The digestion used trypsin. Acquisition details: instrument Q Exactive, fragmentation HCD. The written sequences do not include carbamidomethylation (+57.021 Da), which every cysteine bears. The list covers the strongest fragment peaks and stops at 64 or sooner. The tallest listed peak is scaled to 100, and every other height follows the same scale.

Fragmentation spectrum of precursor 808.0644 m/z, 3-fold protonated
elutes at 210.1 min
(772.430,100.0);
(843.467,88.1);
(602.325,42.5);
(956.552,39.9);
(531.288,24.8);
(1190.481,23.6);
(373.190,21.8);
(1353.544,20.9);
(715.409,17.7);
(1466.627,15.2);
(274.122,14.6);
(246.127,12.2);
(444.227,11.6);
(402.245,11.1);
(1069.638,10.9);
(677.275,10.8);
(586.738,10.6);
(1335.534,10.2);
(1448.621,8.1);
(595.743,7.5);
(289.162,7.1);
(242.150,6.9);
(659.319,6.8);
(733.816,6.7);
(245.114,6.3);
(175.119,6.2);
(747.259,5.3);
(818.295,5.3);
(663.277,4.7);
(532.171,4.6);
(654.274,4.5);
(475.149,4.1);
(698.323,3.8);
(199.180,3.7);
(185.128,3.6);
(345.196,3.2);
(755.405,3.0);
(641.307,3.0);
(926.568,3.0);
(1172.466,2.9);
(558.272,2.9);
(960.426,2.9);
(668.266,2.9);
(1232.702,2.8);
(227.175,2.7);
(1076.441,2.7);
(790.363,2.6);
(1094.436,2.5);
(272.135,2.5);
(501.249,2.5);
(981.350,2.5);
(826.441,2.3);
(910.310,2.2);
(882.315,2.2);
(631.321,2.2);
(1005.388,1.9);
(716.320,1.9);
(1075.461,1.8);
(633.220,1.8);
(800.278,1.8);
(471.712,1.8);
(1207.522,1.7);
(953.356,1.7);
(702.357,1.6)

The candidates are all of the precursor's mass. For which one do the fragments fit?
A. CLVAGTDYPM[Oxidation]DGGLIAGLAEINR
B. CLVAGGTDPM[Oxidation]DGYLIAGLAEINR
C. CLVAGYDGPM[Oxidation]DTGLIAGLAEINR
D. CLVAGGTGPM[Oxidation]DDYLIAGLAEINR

D: CLVAGGTGPM[Oxidation]DDYLIAGLAEINR. Number of matched b and y ions: 16 for A, 20 for B, 16 for C and 22 for D.

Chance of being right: 95%
Annotated peaks:
* 175.119 = y1
* 185.128 = int. IA
* 199.180 = int. LI-CO
* 227.175 = int. LI
* 242.150 = int. IAG
* 246.127 = a2
* 272.135 = y2-NH3
* 274.122 = b2
* 289.162 = y2
* 345.196 = a3
* 373.190 = b3
* 402.245 = y3
* 444.227 = b4
* 475.149 = int. PM[Oxidation]DD
* 501.249 = b5
* 531.288 = y4
* 558.272 = b6
* 602.325 = y5
* 631.321 = a7
* 641.307 = b7-H2O
* 659.319 = b7
* 698.323 = b8-H2O
* 715.409 = y6
* 755.405 = y7-NH3
* 772.430 = y7
* 826.441 = y8-NH3
* 843.467 = y8
* 956.552 = y9
* 960.426 = b10
* 1069.638 = y10
* 1075.461 = b11
* 1172.466 = b12-H2O
* 1190.481 = b12
* 1232.702 = y11
* 1335.534 = b13-H2O
* 1353.544 = b13
* 1448.621 = b14-H2O
* 1466.627 = b14